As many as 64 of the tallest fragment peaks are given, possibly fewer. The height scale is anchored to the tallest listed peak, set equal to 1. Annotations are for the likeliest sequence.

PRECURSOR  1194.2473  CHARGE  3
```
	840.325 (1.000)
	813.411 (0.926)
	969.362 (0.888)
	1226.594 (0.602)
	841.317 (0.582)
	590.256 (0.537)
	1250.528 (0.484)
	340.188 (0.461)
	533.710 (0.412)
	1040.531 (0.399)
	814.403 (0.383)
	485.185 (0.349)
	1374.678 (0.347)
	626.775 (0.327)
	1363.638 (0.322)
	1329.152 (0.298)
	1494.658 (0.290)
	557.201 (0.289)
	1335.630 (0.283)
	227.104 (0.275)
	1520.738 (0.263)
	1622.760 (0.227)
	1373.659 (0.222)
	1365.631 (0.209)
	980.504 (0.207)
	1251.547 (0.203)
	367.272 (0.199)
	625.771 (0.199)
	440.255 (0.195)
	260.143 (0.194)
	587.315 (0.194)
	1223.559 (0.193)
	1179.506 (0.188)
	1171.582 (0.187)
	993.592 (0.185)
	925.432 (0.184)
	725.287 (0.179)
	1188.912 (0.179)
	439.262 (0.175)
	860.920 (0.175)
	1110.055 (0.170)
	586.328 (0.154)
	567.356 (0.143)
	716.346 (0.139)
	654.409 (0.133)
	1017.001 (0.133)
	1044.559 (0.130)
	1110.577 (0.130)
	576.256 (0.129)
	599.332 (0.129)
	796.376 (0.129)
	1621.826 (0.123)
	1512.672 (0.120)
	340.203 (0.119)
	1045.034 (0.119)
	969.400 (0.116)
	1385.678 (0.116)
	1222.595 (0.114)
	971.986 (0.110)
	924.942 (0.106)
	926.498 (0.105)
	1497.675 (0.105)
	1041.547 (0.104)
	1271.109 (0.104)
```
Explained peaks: 587.315: y4 | 716.346: y5 | 813.411: y6 | 926.498: y7 | 1040.531: y8 | 1226.594: y10 | 1373.659: y11 | 1520.738: y12 | 557.201: b4 | 725.287: b6 | 840.325: b7 | 969.362: b8 | 485.185: b8++ | 533.710: b9++ | 1179.506: b10 | 590.256: b10++ | 1250.528: b11 | 625.771: b11++ | 1363.638: b12 | 1494.658: b13 | 1622.760: b14 | 924.942: b16++ | 1271.109: b22++ | 796.376: y6-NH3 | 1335.630: a12 | 227.104: internal EP | 260.143: internal MK | 340.188: internal EPL | 439.262: internal PEIV | 586.328: internal PEIVF | 654.409: internal PLAIMK
ID: C[+39.9949]PRC[+57.0215]PADEPLAIMKPEIVFFGENLPEQFHR 0.70
Neutral mass: 3579.720 Da

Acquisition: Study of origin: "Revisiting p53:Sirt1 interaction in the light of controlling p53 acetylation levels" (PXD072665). Derived from Homo sapiens. Recorded for this sample: material: recombinant Sirt1; treatment: DSBU cross-linking; extract: AspN and trypsin digest. Cleavage enzyme: trypsin.